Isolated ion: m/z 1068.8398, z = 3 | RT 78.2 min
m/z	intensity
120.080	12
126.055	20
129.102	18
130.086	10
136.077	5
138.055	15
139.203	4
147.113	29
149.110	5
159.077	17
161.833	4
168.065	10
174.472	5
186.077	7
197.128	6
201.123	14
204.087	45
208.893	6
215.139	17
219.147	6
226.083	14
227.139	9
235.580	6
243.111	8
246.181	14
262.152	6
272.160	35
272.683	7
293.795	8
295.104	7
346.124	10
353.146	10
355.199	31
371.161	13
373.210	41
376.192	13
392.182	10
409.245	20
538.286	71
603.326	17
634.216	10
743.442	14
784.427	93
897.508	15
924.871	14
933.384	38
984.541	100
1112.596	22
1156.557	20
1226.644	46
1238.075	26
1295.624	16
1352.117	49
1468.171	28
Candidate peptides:
- TGITEDNYNDRLNDEDINQSIFVEYVK, 99%
Formula: C138H210N36O52 | Theoretical neutral mass: 3203.4895 Da | Explained intensity: 60% | Backbone bonds with an ion: 12 of 26 | Taxon: Plasmodium falciparum | Order not fixed by the main ion series: T1-G2, E5-I17, F22-V23
Peak annotations:
120.080	12	immonium F
126.055	20	?
129.102	18	y1-H2O
130.086	10	y1-NH3
136.077	5	immonium Y
138.055	15	?
139.203	4	?
147.113	29	y1
149.110	5	?
159.077	17	b2
161.833	4	?
168.065	10	?
174.472	5	?
186.077	7	?
197.128	6	internal-IT-H2O
201.123	14	internal-SI
204.087	45	?
208.893	6	?
215.139	17	internal-IT
219.147	6	?
226.083	14	?
227.139	9	?
235.580	6	?
243.111	8	internal-NQ
246.181	14	y2
262.152	6	?
272.160	35	b3
272.683	7	?
293.795	8	?
295.104	7	?
346.124	10	internal-TED
353.146	10	?
355.199	31	b4-H2O
371.161	13	?
373.210	41	b4
376.192	13	?
392.182	10	internal-VEY
409.245	20	y3
538.286	71	y4
603.326	17	?
634.216	10	?
743.442	14	?
784.427	93	y6
897.508	15	y7
924.871	14	b16-NH3(2+)
933.384	38	?
984.541	100	y8
1112.596	22	y9
1156.557	20	?
1226.644	46	y10
1238.075	26	?
1295.624	16	?
1352.117	49	?
1468.171	28	?

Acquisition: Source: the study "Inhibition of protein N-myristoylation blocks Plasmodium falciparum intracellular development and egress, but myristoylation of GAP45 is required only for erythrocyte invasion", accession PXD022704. Sample organism: Plasmodium falciparum 3D7. Experimental condition: strain: 3D7; material: schizont-stage parasites (saponin-lysed infected erythrocytes); treatment: vehicle (DMSO); time: 11 hours labelling, 34 to 45 hours post-invasion; medium: RPMI 1640 with Albumax II; extract: YnMyr-labelled proteins, neutravidin enriched. The protease here was trypsin. MS used: Q Exactive.